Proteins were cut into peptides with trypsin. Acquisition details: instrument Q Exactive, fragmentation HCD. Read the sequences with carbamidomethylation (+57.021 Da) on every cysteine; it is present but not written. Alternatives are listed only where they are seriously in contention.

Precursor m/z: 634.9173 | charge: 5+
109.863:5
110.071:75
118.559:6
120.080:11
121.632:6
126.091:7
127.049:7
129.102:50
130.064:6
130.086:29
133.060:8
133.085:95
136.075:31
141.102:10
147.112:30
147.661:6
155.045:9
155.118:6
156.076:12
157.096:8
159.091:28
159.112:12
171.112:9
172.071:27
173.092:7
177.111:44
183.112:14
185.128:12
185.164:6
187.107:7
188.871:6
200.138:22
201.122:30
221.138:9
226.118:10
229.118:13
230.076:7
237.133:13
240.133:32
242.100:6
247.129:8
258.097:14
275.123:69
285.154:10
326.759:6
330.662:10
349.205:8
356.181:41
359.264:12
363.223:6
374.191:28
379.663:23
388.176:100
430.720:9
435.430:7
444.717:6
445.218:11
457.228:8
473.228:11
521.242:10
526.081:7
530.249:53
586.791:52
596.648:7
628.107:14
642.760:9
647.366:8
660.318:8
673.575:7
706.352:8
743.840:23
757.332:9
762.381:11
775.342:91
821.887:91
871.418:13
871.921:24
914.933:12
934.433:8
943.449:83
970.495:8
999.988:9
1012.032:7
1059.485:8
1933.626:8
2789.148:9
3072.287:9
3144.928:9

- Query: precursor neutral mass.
  3169.550 Da, calculated as (m/z − 1.00728) × 5.

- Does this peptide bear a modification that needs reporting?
  None.

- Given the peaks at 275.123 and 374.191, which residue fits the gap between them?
  The gap amounts to 99.068; the matching residue is valine (V) at residue mass 99.068.

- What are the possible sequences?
  HHVTANDIGNILGSVGVDCEHDKVEDVIK (confidence 99%)

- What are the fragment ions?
  110.071 [immonium H] | 129.102 [y1-H2O] | 130.086 [y1-NH3] | 147.112 [y1] | 157.096 [internal-VG] | 159.112 [internal-SV-CO] | 171.112 [internal-IG] | 172.071 [internal-GN] | 173.092 [internal-TA] | 183.112 [internal-VT-H2O] | 187.107 [internal-SV] | 201.122 [internal-VT] | 229.118 [b4-H2O++] | 230.076 [internal-ND] | 237.133 [internal-HV] | 247.129 [a2] | 275.123 [b2] | 285.154 [internal-IGN] | 330.662 [b6++] | 356.181 [b3-H2O] | 359.264 [y3] | 374.191 [b3] | 379.663 [b7-NH3++] | 388.176 [b7++] | 444.717 [b8++] | 457.228 [b4-H2O] | 473.228 [b9++] | 521.242 [b10-H2O++] | 530.249 [b10++] | 586.791 [b11++] | 660.318 [b6] | 706.352 [b14-H2O++] | 743.840 [y12++] | 757.332 [b7-H2O] | 775.342 [b7] | 821.887 [y14++] | 871.418 [y15++] | 871.921 [y15++ M+1] | 914.933 [y16++] | 934.433 [y17-H2O++] | 943.449 [y17++] | 999.988 [y18++] | 1059.485 [b10]